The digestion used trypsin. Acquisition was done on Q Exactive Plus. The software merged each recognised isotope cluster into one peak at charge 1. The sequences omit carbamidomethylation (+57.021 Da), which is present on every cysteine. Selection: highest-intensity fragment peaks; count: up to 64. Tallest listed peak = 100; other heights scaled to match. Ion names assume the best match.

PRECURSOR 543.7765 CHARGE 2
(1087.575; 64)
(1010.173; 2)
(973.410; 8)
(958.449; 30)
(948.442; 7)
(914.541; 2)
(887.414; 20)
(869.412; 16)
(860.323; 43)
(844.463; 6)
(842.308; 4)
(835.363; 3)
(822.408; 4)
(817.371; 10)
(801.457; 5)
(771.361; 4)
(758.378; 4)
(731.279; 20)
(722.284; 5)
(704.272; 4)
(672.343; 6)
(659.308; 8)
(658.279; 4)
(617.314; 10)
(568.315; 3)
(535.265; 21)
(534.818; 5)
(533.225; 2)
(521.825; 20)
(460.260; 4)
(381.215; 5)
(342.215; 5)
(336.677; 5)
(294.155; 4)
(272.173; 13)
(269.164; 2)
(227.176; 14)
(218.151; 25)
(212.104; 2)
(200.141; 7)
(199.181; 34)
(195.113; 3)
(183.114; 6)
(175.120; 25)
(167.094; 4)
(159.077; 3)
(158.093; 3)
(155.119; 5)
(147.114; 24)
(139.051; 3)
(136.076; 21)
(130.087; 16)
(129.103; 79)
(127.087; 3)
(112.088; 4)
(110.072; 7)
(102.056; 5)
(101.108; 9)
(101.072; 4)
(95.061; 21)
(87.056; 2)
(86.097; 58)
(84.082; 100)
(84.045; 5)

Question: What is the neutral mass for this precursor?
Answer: First m/z − 1.00728, then × 2: 1085.538 Da.

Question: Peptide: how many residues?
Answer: Residue count: 9.

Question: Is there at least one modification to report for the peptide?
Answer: Negative.

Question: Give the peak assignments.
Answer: 147.114 (y1) | 218.151 (y2) | 381.215 (y3) | 659.308 (y5) | 758.378 (y6) | 887.414 (y7) | 958.449 (y8) | 200.141 (b2) | 869.412 (b7) | 129.103 (y1-H2O) | 130.087 (y1-NH3) | 183.114 (b2-NH3) | 101.108 (a1) | 535.265 (precursor-NH3++) | 84.045 (immonium E-H2O) | 84.082 (immonium K-NH3) | 102.056 (immonium E) | 136.076 (immonium Y)

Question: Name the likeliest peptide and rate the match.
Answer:
1. KAEVDYYAK	99%

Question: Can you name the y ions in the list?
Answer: y1, y2, y3, y5, y6, y7 and y8.

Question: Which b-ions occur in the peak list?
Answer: b2 and b7.